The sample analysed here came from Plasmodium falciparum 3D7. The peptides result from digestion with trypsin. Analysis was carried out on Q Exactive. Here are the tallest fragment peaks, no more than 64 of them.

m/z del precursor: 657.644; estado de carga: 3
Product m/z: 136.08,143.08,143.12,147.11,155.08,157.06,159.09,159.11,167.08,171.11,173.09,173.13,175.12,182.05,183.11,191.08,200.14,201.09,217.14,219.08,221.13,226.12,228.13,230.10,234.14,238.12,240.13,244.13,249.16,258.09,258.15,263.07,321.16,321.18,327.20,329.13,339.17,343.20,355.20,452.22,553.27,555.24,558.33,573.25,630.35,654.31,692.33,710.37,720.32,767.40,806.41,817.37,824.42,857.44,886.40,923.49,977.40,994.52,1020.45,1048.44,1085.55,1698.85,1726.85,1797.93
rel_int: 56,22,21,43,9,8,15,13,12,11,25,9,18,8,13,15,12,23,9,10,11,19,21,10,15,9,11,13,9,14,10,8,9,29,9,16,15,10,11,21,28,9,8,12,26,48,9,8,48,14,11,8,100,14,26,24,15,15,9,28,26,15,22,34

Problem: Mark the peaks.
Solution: {"y8": 824.42, "b6": 720.32, "y6": 654.31, "y1": 147.11, "y3": 321.18, "b9": 1048.44, "y5": 553.27, "a2": 173.09, "y9": 923.49, "b2": 201.09, "int. AV-CO": 143.12, "y4": 452.22, "int. AVG": 228.13, "int. PC[Carbamidomethyl]A": 329.13, "int. MS-CO": 191.08, "y10": 994.52, "y2": 234.14, "b8": 977.40, "y7": 767.40, "int. PC[Carbamidomethyl]": 258.09, "int. DK": 244.13, "b5": 573.25, "int. KE-H2O": 240.13, "y8-H2O": 806.41, "int. AV": 171.11, "int. MS": 219.08, "int. PC[Carbamidomethyl]-CO": 230.10, "int. KE": 258.15, "a9": 1020.45, "a6": 692.33, "b5-H2O": 555.24, "b7": 817.37}

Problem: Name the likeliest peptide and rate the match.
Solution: AEDKEFPC[Carbamidomethyl]AVGITTMSSK (confident, 99%)

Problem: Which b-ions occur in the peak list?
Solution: b2, b5, b6, b7, b8 and b9.

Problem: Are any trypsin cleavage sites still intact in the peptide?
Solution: Yes; the enzyme missed 1, after K4.

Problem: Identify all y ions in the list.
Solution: y1, y2, y3, y4, y5, y6, y7, y8, y9 and y10.